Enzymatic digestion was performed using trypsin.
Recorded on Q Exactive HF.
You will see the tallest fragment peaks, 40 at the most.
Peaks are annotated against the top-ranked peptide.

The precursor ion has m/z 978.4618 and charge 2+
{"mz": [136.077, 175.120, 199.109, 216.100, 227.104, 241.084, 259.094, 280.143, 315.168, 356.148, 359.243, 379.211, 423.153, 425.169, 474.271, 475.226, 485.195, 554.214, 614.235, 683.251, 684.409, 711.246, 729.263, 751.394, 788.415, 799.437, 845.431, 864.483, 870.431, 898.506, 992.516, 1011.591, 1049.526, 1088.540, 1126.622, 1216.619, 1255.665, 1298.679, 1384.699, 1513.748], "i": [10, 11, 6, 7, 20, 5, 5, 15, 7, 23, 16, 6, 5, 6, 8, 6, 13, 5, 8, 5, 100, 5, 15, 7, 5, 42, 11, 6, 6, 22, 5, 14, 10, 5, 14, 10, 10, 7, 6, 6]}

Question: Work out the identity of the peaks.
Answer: y1 +R = 175.12, y3 +AL = 359.24, y4 +D = 474.27, y6 +PI = 684.41, y7 +D = 799.44, y8 +V = 898.51, y9 +L = 1011.59, y10 +D = 1126.62, y11 +E = 1255.67, y12 +E = 1384.70, y13 +E = 1513.75, y15 2+ +PE = 870.43, b4-H2O = 425.17, b5-H2O = 554.21, b6-H2O = 683.25, internal PE-CO = 199.11, internal PE = 227.10, internal EE-H2O = 241.08, internal EE = 259.09, internal PEE = 356.15, internal PEEE = 485.20, internal PEEEE = 614.24, internal PEEEED = 729.26

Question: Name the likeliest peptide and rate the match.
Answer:
1. ESPEEEEDLVDPIDALR (0.99)